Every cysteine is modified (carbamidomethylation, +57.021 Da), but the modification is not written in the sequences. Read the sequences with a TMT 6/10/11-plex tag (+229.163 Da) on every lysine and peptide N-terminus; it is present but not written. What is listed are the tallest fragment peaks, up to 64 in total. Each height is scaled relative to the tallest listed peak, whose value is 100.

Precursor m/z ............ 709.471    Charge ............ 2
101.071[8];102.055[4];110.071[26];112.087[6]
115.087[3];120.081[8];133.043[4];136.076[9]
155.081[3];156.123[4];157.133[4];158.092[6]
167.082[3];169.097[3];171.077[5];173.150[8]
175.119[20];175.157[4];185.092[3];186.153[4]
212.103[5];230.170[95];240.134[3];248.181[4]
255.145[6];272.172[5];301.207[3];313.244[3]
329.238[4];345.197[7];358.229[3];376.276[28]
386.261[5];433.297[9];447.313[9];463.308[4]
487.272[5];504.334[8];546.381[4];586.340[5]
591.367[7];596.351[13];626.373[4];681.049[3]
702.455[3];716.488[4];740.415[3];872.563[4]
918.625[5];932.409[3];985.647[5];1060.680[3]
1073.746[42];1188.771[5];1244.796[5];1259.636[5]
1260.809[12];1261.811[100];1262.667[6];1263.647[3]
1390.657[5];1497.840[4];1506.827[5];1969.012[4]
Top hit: DKGLLGK (high)
Formula: C56[13C]12H119N12[15N]3O16
Calculated mass: 1416.9273 Da
Backbone bonds with an ion: 5 of 6
Source protein: Extended synaptotagmin-2 (ESYT2, A0FGR8)
Protein positions: 884-890
Species: Homo sapiens
Order not fixed by the main ion series: G3-L4
Matched peaks: {"cleaved tag": 230.170, "b1": 345.197, "y1": 376.276, "y2": 433.297, "y3": 546.381, "b2": 702.455, "y5": 716.488, "b4": 872.563, "b5": 985.647, "y6": 1073.746}

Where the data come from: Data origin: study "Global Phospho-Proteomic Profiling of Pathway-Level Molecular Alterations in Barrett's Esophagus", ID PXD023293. Taxonomy: Homo sapiens. Sample details: material: esophageal biopsy; multiplexed: Barrett's esophagus, paired adjacent normal and non-Barrett's control biopsies. Proteolytic enzyme: trypsin. Analysis was carried out on Q Exactive HF-X. Where isotope peaks gave a fragment's charge, it was converted to its singly charged m/z.